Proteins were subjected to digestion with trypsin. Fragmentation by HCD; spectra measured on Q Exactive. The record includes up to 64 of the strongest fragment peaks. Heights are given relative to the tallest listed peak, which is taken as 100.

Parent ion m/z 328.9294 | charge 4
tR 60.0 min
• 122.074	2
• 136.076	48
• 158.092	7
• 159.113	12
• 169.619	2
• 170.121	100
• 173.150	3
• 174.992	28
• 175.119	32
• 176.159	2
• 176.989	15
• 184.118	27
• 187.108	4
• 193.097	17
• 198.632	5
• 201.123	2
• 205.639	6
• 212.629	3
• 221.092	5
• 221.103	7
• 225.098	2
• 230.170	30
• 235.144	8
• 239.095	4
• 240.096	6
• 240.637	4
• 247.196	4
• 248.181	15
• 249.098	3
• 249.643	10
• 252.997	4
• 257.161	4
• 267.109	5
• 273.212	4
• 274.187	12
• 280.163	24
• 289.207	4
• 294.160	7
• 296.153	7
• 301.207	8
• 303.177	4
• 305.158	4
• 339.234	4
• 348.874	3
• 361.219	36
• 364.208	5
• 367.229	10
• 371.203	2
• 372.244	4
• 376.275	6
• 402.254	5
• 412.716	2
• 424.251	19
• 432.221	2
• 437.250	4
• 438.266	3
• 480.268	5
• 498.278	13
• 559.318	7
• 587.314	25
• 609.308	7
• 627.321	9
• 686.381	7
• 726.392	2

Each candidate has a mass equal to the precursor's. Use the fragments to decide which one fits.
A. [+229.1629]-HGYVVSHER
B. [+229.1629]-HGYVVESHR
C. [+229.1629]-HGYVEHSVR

C - [+229.1629]-HGYVEHSVR.

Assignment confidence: 0.99
Ion assignments:
175.119  y1
274.187  y2
361.219  y3
498.278  y4
249.643  y4++
627.321  y5
726.392  y6
367.229  b1
184.118  b1++
424.251  b2
212.629  b2++
587.314  b3
294.160  b3++
686.381  b4
158.092  y1-NH3
257.161  y2-NH3
480.268  y4-H2O
240.637  y4-H2O++
609.308  y5-H2O
305.158  y5-H2O++
339.234  a1
559.318  a3
159.113  int(SV-CO)
187.108  int(SV)
193.097  int(GY-CO)
221.092  int(GY)
225.098  int(HS)
249.098  int(EH-H2O)
267.109  int(EH)
136.076  imm. Y
230.170  tag ion